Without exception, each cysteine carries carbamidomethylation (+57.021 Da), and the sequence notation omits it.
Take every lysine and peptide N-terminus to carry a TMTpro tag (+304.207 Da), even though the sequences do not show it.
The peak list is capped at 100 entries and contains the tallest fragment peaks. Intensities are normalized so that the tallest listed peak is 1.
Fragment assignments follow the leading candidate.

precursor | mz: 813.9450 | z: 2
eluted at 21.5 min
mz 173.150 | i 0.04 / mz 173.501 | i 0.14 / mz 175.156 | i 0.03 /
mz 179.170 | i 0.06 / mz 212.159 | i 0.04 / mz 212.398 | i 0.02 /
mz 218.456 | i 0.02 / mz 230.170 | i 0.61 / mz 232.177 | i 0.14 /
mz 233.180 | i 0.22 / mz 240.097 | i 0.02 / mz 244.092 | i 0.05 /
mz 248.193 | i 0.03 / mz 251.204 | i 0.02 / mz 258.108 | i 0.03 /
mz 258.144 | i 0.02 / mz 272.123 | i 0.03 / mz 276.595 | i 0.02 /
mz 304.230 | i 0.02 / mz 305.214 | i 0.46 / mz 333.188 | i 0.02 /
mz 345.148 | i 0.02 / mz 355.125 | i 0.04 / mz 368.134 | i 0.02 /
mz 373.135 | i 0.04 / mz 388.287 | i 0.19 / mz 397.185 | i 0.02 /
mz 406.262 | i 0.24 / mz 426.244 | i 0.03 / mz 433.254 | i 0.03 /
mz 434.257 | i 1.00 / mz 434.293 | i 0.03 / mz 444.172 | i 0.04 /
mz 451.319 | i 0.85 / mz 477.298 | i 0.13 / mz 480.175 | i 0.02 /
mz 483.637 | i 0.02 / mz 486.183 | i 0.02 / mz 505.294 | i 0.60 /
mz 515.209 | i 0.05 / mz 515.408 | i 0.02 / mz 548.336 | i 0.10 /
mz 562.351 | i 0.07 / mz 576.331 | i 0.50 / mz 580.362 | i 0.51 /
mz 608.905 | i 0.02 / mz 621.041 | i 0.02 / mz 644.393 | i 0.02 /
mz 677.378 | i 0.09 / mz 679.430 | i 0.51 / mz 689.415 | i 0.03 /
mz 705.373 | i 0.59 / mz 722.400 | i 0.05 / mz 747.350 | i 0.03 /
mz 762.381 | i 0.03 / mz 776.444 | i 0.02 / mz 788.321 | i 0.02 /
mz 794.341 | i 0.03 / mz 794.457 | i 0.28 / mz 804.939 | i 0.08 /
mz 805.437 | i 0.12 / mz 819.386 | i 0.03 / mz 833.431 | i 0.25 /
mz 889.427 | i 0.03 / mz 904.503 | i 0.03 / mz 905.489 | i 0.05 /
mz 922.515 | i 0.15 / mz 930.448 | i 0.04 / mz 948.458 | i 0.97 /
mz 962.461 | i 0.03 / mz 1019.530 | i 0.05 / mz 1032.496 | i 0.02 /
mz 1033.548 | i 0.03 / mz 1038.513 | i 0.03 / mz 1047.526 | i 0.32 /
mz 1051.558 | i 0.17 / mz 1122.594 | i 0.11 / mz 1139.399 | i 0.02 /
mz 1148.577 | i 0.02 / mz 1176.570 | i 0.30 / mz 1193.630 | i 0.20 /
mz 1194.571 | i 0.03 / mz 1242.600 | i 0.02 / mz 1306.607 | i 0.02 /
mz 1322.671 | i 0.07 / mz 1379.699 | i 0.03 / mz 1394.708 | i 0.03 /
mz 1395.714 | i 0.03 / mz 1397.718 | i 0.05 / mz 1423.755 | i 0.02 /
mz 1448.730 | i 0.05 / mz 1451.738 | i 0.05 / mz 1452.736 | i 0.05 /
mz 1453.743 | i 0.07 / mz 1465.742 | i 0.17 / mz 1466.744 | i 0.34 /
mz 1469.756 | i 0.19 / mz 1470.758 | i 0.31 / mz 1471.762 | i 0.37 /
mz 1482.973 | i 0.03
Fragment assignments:
internal EQ-H2O 240.097
internal QD 244.092
internal EQ 258.108
internal AAE 272.123
whole tag 305.214
internal EQD-H2O 355.125
internal EQD 373.135
a1 406.262
b1 434.257
y1-NH3 434.293
internal AEQD 444.172
y1 451.319
a2 477.298
b2 505.294
a3 548.336
y2-H2O 562.351
b3 576.331
y2 580.362
a4 677.378
y3 679.430
b4 705.373
y4-H2O 776.444
y4 794.457
precursor-H2O++ 804.939
precursor-NH3++ 805.437
b5 833.431
y5-H2O 904.503
y5-NH3 905.489
y5 922.515
b6-H2O 930.448
b6 948.458
a7 1019.530
y6-H2O 1033.548
b7 1047.526
y6 1051.558
y7 1122.594
a8 1148.577
b8 1176.570
y8 1193.630
Potential peptides:
  EAAEQDVEK | 99%
PTMs: only the fixed ones | Calculated monoisotopic mass: 1625.8758 Da | Mass error: -0.2 ppm | Intensity explained: 68% | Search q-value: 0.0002 | Neutral mass: 1625.875 Da | Order taken from the database: none

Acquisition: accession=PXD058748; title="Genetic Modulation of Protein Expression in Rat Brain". organism=Rattus norvegicus. Sample conditions: material: whole brain. Digest: trypsin. Instrument: Orbitrap Fusion; fragmentation: HCD.